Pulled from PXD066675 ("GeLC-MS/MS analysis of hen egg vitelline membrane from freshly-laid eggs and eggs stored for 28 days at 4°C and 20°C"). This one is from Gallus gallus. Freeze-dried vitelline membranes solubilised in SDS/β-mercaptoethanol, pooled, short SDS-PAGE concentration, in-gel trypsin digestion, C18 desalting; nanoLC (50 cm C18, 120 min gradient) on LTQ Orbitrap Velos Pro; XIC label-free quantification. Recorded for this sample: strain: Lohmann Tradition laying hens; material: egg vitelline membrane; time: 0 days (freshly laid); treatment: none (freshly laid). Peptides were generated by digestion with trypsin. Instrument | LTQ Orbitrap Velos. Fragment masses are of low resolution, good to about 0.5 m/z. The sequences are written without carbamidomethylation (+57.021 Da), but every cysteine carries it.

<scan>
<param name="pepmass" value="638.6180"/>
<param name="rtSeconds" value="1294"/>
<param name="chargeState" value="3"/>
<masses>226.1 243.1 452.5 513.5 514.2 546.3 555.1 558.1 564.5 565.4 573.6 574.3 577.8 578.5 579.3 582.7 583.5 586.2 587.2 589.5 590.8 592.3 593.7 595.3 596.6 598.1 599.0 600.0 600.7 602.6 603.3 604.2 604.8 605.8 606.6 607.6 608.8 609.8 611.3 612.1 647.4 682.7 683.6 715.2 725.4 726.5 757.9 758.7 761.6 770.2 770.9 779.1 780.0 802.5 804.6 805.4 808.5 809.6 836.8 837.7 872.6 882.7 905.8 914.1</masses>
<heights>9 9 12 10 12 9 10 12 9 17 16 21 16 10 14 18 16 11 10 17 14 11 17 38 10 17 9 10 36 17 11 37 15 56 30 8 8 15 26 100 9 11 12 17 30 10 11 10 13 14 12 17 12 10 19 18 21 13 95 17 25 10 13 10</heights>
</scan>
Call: NQDQHGSFKM(+15.99)CLNYR 99%
Molecular formula: C79H120N26O26S2 | Explained intensity: 27% | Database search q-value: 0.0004 | Stretches of unproven order: H5-S7, F8-K9, L12-R15
Peak assignments: 243.1 -> b2 | 565.4 -> y4 | 574.3 -> y8 2+ | 595.3 -> b10 2+ | 600.7 -> y14 3+ | 715.2 -> y11 2+ | 725.4 -> y5 | 726.5 -> y5 isotope | 779.1 -> y12 2+ | 836.8 -> y13 2+ | 872.6 -> y6